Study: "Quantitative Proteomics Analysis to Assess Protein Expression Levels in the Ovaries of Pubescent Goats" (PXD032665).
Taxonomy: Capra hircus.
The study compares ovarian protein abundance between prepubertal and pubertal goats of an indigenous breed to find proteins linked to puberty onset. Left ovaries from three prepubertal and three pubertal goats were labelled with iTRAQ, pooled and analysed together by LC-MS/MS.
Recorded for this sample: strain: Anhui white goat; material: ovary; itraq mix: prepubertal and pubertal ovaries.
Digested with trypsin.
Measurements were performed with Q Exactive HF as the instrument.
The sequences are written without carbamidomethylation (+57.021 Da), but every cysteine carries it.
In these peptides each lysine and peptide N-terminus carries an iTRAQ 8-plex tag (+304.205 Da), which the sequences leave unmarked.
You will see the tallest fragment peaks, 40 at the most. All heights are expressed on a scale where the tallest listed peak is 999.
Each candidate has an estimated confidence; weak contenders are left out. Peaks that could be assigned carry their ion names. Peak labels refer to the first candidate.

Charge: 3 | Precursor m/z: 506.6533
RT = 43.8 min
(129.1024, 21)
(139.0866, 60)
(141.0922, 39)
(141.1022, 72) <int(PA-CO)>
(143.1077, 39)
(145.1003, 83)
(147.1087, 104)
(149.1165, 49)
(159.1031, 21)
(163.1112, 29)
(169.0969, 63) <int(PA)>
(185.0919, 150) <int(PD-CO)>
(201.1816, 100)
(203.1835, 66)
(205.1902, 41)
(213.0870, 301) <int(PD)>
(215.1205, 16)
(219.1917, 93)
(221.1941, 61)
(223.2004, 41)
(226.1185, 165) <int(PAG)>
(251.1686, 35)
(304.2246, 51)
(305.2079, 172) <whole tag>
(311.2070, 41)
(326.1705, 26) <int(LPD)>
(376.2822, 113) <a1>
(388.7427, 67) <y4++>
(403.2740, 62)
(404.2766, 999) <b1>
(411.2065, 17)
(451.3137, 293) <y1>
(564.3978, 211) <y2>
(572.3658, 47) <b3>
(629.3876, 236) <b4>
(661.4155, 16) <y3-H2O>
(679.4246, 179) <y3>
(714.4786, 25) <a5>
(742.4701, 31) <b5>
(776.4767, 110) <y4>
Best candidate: VPAGLPDLK [99%]
Modified residues: only the fixed ones | Molecular formula: C56[13C]14H120N16[15N]2O18 | Precursor error: -3.8 ppm | Matched intensity: 75% | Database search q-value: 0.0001 | Source protein: Biglycan (BGN, A0A452DTM3) | Measured neutral mass: 1516.938 Da | Order not fixed by the main ion series: P2-A3